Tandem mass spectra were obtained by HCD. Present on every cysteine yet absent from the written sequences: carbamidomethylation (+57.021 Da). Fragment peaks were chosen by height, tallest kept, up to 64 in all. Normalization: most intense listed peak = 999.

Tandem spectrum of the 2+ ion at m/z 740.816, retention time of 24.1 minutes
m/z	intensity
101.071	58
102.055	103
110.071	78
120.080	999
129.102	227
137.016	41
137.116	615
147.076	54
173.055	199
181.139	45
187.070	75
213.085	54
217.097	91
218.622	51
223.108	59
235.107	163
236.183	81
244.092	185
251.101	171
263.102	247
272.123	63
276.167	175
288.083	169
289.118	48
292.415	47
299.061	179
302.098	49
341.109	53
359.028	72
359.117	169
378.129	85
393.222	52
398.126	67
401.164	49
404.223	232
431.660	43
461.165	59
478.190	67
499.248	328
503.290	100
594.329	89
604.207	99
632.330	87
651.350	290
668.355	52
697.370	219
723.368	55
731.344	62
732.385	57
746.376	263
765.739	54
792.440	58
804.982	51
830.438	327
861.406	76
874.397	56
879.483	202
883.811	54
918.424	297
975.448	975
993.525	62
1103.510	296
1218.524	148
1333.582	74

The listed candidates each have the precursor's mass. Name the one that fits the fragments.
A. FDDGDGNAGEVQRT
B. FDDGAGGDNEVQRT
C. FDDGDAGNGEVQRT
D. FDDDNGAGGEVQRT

Best fit: B
b and y ion matches: 9 for A, 12 for B, 9 for C and 10 for D.

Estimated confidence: 99%
Explained peaks:
y2+ 276.167
y3+ 404.223
y4+ 503.290
y5+ 632.330
y6+ 746.376
y7+ 861.406
y8+ 918.424
y9+ 975.448
y11+ 1103.510
y12+ 1218.524
b2+ 263.102
b3+ 378.129
y1-H2O+ 102.055
a2+ 235.107
int DG 173.055
int NE 244.092
int DDG 288.083
int DNE-H2O 341.109
int DNE 359.117
Q immonium 101.071
F immonium 120.080